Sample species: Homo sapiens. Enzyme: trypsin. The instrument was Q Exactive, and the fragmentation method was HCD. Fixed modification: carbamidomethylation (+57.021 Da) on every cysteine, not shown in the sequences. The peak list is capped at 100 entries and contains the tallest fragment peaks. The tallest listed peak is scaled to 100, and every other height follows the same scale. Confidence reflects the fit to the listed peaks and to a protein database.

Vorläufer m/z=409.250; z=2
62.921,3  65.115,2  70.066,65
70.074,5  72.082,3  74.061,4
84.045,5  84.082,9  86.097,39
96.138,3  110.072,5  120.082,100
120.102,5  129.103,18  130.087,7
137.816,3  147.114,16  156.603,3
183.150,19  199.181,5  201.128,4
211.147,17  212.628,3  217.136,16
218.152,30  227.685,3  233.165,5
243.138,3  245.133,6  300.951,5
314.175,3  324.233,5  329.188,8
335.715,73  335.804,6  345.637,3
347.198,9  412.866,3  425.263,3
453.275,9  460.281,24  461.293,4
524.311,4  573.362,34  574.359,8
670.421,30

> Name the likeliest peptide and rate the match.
{"FPLIEAK": "99%"}

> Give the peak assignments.
120.082 is imm F | 335.715 is y6++ | 70.066 is imm P | 86.097 is imm L/I | 573.362 is y5+ | 218.152 is y2+ | 670.421 is y6+ | 460.281 is y4+ | 183.150 is internal-PL-CO | 129.103 is y1-H2O+ | 211.147 is internal-PL | 147.114 is y1+ | 217.136 is a2+ | 453.275 is internal-PLIE | 84.082 is imm K-NH3 | 347.198 is y3+ | 329.188 is y3-H2O+ | 130.087 is y1-NH3+ | 245.133 is b2+ | 324.233 is internal-PLI | 84.045 is imm E-H2O | 524.311 is internal-PLIEA | 201.128 is y2-NH3+ | 243.138 is internal-IE | 314.175 is internal-IEA

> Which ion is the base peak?
The signal at m/z 120.082 corresponds to imm F, namely the immonium ion of phenylalanine.